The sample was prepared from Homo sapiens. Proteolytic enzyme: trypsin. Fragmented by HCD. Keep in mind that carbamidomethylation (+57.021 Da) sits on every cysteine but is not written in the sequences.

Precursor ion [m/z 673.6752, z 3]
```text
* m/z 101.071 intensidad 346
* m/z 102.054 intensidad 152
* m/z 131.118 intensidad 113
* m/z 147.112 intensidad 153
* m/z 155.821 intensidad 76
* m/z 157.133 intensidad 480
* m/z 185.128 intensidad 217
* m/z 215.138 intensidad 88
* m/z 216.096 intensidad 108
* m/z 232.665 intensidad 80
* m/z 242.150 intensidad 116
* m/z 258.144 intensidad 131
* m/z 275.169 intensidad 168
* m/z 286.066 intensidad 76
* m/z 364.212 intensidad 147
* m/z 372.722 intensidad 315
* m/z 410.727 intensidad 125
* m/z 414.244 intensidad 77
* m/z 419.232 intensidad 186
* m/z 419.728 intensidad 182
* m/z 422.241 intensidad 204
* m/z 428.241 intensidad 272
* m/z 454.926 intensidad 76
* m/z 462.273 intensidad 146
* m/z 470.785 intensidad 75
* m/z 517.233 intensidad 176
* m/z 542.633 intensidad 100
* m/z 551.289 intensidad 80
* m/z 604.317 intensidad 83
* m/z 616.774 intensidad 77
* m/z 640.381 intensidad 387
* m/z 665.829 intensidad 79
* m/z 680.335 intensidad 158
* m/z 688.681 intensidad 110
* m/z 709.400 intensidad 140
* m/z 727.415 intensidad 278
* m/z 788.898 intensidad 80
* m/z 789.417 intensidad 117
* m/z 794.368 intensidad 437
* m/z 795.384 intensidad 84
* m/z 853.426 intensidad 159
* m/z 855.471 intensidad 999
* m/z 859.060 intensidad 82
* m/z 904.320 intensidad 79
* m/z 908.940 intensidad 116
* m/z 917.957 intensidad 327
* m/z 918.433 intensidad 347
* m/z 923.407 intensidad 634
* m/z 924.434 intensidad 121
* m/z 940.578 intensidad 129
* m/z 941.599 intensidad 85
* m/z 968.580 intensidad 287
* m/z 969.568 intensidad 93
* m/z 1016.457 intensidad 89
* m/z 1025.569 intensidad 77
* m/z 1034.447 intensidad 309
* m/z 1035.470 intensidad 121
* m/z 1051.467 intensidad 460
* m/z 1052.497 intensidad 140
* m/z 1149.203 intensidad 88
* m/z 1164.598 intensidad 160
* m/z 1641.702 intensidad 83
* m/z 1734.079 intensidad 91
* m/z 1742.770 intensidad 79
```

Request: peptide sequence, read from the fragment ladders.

The precursor has m/z 673.6752 and charge 3+, which gives a neutral mass of 2018.004 Da.

In the y series, reading runs from the C-terminus and begins at water plus a proton (19.018):
y1 147.112: +128.094 = K
y2 275.169: +128.057 = Q
y3 422.241: +147.072 = F
y4 551.289: +129.048 = E
y5 680.335: +129.046 = E
y6 794.368: +114.033 = N
y7 923.407: +129.039 = E
y8 1051.467: +128.060 = Q
End of the y ladder to MH+: 967.54 = residues not identified by this step

The b series goes from the N-terminus, and its starting value is a proton (1.007):
b 640.381: +639.374 = residues not identified by this step
b 727.415: +87.034 = S
b 855.471: +128.056 = Q

The complement of y 1051.467 lies 113.08 from b 855.471: L/I

Reading, N- to C-terminus: (639.374 Da)SQLQENEEFQK (unresolved stretches are given as masses). L stands for leucine or isoleucine, which have the same mass.

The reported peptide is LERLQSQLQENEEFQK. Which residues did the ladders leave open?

- LERLQ: calculated 639.370, observed 639.374
Peptide mass: 2018.007 Da (calculated).

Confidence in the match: near certain, 99%
Peak identities: 855.47 is b7, 923.41 is y7, 1051.47 is y8, 794.37 is y6, 640.38 is b5, 101.07 is Q immonium, 1034.45 is y8-17, 727.42 is b6, 428.24 is b7^2, 422.24 is y3, 419.23 is b7-18^2, 419.73 is b7-17^2, 517.23 is y8-18^2, 275.17 is y2, 680.34 is y5, 147.11 is y1, 102.05 is E immonium, 364.21 is b6^2, 709.40 is b6-18, 258.14 is y2-17, 242.15 is int LQ, 215.14 is a2, 604.32 is b10-18^2, 551.29 is y4